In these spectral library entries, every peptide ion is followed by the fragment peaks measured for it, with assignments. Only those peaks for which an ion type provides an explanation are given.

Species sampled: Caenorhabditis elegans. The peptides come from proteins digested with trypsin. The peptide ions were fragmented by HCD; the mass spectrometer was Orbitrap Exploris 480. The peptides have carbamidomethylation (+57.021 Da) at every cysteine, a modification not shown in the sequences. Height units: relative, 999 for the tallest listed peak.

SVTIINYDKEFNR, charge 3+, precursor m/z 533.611
120.080 63 imm(F)
136.075 130 imm(Y)
159.112 999 a2+
175.118 119 y1+
187.107 271 b2+
187.143 343 internal TI-CO
215.138 270 internal TI
228.133 57 internal IN
288.153 60 b3+
436.229 48 y3+
543.252 117 y8++
565.272 84 y4+
599.791 337 y9++
628.359 58 b6+
656.341 52 y10++
693.367 87 y5+
706.856 254 y11++
808.388 96 y6+
971.460 140 y7+
1068.472 63 y8-NH3+
1085.495 237 y8+
1198.584 112 y9+
P(correct): 0.99

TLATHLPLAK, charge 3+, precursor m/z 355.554
129.102 337 y1-H2O+
130.086 194 y1-NH3+
147.112 268 y1+
173.091 48 internal AT
183.149 68 internal LP-CO
185.129 63 internal LA
187.143 999 a2+
211.143 73 internal LP
214.644 51 y4++
215.136 70 b2+
218.148 214 y2+
223.154 79 internal HL-CO
239.113 64 internal TH
251.149 348 internal HL
282.182 54 internal PLA
292.138 78 internal ATH-H2O
310.149 175 internal ATH
331.232 44 y3+
339.717 360 y6++
390.240 137 y7++
416.758 54 y8-H2O++
423.234 119 internal LATH
425.759 199 y8++
428.283 307 y4+
482.302 67 y9++
541.368 140 y5+
678.427 67 y6+
P(correct): 0.99

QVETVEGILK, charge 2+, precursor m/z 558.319
129.101 448 y1-H2O+
130.085 160 y1-NH3+
147.112 539 y1+
173.127 95 internal TV-CO
183.112 829 internal TV-H2O
200.138 751 a2+
201.122 101 internal TV
210.122 188 b2-H2O+
211.106 234 b2-NH3+
228.133 161 b2+
260.195 383 y2+
300.154 73 internal EGI
339.164 100 b3-H2O+
340.149 113 b3-NH3+
430.299 321 y4+
441.196 114 b4-NH3+
541.326 113 y5-H2O+
549.309 999 prec-H2O++
658.412 359 y6+
668.328 84 b6-H2O+
759.457 490 y7+
838.432 269 b8-H2O+
870.490 218 y8-H2O+
888.499 710 y8+
P(correct): 0.99

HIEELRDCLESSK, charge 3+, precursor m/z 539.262
129.102 698 y1-H2O+
130.086 299 y1-NH3+
147.111 438 y1+
216.132 207 y2-H2O+
217.096 99 y4-NH3++
223.154 999 a2+
234.143 636 y2+
251.148 517 b2+
321.176 278 y3+
450.217 99 y4+
509.235 170 b4+
533.261 148 prec-H2O+++
554.272 217 y9++
648.302 280 b10++
674.304 118 y11-H2O++
682.817 118 b11-H2O++
683.315 716 y11++
691.826 238 b11++
723.331 91 y6+
726.337 101 b12-H2O++
726.827 122 b12-NH3++
739.861 459 y12++
P(correct): 0.99